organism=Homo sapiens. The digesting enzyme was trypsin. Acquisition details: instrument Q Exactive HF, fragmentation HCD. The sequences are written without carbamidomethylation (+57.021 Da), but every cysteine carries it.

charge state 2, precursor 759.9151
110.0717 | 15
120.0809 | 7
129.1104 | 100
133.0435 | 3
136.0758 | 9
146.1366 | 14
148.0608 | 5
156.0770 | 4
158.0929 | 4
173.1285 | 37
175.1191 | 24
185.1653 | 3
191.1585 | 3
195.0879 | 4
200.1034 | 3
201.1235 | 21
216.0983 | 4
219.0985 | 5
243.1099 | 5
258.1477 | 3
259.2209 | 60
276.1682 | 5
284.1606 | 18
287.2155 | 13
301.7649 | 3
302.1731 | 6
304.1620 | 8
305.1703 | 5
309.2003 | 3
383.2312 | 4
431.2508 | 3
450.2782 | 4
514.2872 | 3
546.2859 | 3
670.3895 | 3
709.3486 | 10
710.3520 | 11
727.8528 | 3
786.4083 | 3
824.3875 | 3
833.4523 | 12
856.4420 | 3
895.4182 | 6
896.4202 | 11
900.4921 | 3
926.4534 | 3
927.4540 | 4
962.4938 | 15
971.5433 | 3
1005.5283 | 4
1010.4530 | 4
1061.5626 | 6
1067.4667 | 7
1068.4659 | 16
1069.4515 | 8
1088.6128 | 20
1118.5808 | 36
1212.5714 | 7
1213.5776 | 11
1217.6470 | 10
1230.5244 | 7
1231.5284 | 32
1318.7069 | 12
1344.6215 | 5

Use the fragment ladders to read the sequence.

At charge 2+, a precursor m/z of 759.9151 gives a neutral mass of 1517.816 Da.

y series (read from the C-terminus; start 19.018, water plus a proton):
y1 148.0608: +129.0430 = E
y2 219.0985: +71.0377 = A
y ion 514.2872: +295.1887 = a gap, not read here
y ion 670.3895: +156.1023 = R
y ion 833.4523: +163.0628 = Y
y ion 962.4938: +129.0415 = E
y ion 1061.5626: +99.0688 = V
y ion 1118.5808: +57.0182 = G
y ion 1217.6470: +99.0662 = V
y ion 1318.7069: +101.0599 = T
End of the y ladder to MH+: 200.12 = possibly L/I + S, or T + V

We read the b series from the N-terminus, starting from a proton (1.007):
b2 201.1235: +200.1162 = possibly L/I + S, or T + V
b3 302.1731: +101.0496 = T
b ion 1005.5283: +703.3552 = a gap, not read here

Combined: (200.1162 Da)TVGVEYR(295.1887 Da)AE. These steps give only the mass of each gap.

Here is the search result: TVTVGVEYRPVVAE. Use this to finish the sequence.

200.1162: TV, 200.116 by calculation
295.1887: PVV, 295.190 by calculation
Peptide mass: 1517.809 Da (calculated).

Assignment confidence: 99%
Peak assignments: imm(Y) (136.08), y1 (148.06), a2 (173.13), b2 (201.12), y2 (219.10), b3-H2O (284.16), b3 (302.17), b4-H2O (383.23), y5 (514.29), y6 (670.39), y7 (833.45), y8 (962.49), b9 (1005.53), y9 (1061.56), y10 (1118.58), y11 (1217.65), y12 (1318.71)